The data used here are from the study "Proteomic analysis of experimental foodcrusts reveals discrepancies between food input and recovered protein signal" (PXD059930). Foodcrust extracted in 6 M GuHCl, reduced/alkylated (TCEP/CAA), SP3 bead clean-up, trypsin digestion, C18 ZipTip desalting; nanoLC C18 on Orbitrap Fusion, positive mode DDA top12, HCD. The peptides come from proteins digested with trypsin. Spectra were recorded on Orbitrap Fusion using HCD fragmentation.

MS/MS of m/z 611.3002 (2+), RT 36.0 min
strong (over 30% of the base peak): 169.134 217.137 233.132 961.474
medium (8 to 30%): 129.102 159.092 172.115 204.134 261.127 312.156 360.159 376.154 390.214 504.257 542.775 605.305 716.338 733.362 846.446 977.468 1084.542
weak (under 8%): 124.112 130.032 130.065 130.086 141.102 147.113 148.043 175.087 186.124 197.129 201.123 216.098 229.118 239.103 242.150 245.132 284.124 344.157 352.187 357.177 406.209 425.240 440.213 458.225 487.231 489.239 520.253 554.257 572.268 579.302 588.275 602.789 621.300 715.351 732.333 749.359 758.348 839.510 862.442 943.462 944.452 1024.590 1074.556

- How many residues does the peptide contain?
  10 residues.

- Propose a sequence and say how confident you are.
  - M[Oxidation]IDLQTNWGK (confidence 99%)

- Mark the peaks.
  129.102 [y1-H2O] | 130.086 [y1-NH3] | 147.113 [y1] | 159.092 [immonium W] | 186.124 [y2-H2O] | 197.129 [b2-CH4SO] | 201.123 [internal ID-CO] | 204.134 [y2] | 216.098 [internal TN] | 229.118 [internal ID] | 233.132 [a2] | 242.150 [internal LQ] | 261.127 [b2] | 312.156 [b3-CH4SO] | 344.157 [internal QTN] | 357.177 [internal DLQ] | 376.154 [b3] | 390.214 [y3] | 425.240 [b4-CH4SO] | 458.225 [internal DLQT] | 487.231 [y4-NH3] | 489.239 [b4] | 504.257 [y4] | 579.302 [precursor-CH4SO^2] | 588.275 [y5-NH3] | 602.789 [precursor-NH3^2] | 605.305 [y5] | 715.351 [y6-H2O] | 716.338 [y6-NH3] | 733.362 [y6] | 846.446 [y7] | 943.462 [y8-H2O] | 944.452 [y8-NH3] | 961.474 [y8] | 1074.556 [y9]